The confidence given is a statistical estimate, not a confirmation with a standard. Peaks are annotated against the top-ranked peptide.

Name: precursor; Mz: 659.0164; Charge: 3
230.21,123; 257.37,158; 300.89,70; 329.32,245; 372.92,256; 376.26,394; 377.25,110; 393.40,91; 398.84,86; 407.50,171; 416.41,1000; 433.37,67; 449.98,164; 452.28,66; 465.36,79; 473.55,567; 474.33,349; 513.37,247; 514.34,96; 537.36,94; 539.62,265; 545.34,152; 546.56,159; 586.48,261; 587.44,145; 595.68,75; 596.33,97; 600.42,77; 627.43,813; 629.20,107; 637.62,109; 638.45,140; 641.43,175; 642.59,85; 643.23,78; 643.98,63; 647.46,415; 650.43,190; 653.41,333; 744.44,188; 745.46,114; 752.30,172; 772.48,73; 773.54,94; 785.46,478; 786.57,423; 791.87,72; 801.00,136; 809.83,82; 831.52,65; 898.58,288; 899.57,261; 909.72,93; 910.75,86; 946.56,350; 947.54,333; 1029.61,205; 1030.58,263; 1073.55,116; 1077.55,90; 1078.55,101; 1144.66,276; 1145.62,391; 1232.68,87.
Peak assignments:
mz,ion
257.37,y2^2
300.89,y3^2
329.32,y4^2 or b4^2
372.92,y5^2
376.26,y1
377.25,y1 M+1
393.40,b5^2
416.41,y6^2
449.98,b6^2
473.55,y7^2
513.37,y2
514.34,y2 M+1
539.62,y8^2
586.48,b3
595.68,y9^2
600.42,y3
653.41,parent-18^3
744.44,y5
745.46,y5 M+1
752.30,y12^2
785.46,b5
809.83,y13^2
831.52,y6
898.58,b6
946.56,y7
1029.61,b7
1077.55,y8
1144.66,b8
Sequences that fit: {"(tmt)-QDLAQLMN(deam)SSGSHK(tmt)": "99%"}
Error: +1.4 ppm; Cleavages seen: 11 of 13; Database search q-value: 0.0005; Source protein: COP9 signalosome complex subunit 4 (COPS4, Q9BT78); Protein's organism: Homo sapiens; Stretches of unproven order: A4-Q5, S10-G11

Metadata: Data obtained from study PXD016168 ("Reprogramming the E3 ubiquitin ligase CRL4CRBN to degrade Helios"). The sample was obtained from Homo sapiens. Recorded for this sample: run type: fraction series; strain: Jurkat; material: cells; health: T-cell acute lymphoblastic leukemia cell line; time: 4 hours; tmt channels: vehicle (DMSO) x3, ALV1 1 µM, ALV2 1 µM; fraction: 23. Protease: trypsin. The measurements used Orbitrap Fusion Lumos as the mass spectrometer and CID for fragmentation. Fragment masses are of low resolution, good to about 0.5 m/z.